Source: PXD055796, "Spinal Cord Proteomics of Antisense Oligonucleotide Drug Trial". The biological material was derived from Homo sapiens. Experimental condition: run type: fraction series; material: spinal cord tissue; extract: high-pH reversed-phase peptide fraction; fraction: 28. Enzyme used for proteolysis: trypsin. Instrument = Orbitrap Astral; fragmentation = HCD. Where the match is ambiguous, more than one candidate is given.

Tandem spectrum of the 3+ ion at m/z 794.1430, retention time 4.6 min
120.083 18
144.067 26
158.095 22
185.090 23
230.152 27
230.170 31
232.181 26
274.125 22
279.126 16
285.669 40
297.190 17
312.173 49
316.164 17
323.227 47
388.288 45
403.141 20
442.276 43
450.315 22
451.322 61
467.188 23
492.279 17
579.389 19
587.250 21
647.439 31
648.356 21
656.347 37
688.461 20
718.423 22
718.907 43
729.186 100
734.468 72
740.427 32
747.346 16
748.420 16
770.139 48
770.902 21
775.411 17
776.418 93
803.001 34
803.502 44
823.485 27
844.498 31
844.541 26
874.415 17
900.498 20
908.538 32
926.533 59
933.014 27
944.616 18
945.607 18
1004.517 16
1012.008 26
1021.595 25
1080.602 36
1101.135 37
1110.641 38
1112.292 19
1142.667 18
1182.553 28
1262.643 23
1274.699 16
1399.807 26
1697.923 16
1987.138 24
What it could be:
1) [TMTpro]-QSQQPMK[TMTpro]PISPVK[TMTpro] - 0.99
PTMs: a TMTpro tag on the N-terminus, a TMTpro tag on K7 and a TMTpro tag on K13; Chemical formula: C88[13C]21H185N21[15N]6O28S; Theoretical neutral mass: 2379.4130 Da; Error: -2.4 ppm; Explained intensity: 23%; Source protein: TP53-binding protein 1 (TP53BP1, Q12888); Location: 1085-1097; Organism: Homo sapiens; Residues the ladder does not order: Q1-Q3, P5-M6, P8-I9, P11-V12
Labelled peaks:
ion	m/z
y1+	451.322
y3+	647.439
b3+	648.356
b7++	718.907
y4+	734.468
a4+	748.420
b4+	776.418
y9++	803.001
y9++ isotope	803.502
y6+	944.616
b6+	1004.517